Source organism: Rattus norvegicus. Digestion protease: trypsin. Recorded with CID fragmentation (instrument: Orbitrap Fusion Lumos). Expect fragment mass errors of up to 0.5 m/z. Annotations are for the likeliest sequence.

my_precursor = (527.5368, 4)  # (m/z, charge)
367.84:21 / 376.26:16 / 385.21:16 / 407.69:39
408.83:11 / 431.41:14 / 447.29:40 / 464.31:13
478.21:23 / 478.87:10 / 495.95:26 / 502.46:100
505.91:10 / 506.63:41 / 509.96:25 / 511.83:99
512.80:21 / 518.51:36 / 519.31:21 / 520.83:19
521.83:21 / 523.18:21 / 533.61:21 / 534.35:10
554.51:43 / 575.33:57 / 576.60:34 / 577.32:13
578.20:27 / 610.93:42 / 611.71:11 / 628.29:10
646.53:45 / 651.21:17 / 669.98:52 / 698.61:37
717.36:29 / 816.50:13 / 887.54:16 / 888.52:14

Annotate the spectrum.
376.26 y1 +K(tmt), 447.29 y2 +A, 518.51 y3 +A, 575.33 y4 +G, 385.21 y6^2+ +GH, 478.21 y8^2+ +GE, 610.93 y10^2+ +HQ, 407.69 y10^3+, 646.53 y11^2+ +A, 717.36 b5, 816.50 b6 +V, 887.54 b7 +A, 576.60 b9^2+ +HQ, 669.98 b11^2+ +GE, 698.61 b12^2+ +G, 511.83 b13^3+ +H, 554.51 b15^3+ +GA, 628.29 b4-H2O, 523.18 precursor-H2O^4+

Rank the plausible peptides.
(tmt)-ELSSAVAHQGEGHGAAK(tmt) 99%

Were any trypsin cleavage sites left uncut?
Missed sites: 0.

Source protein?
ATP binding cassette subfamily A member 6 (Abca6, M0R890), residues 1349 to 1365; the same sequence is also encoded elsewhere (other genes: 1).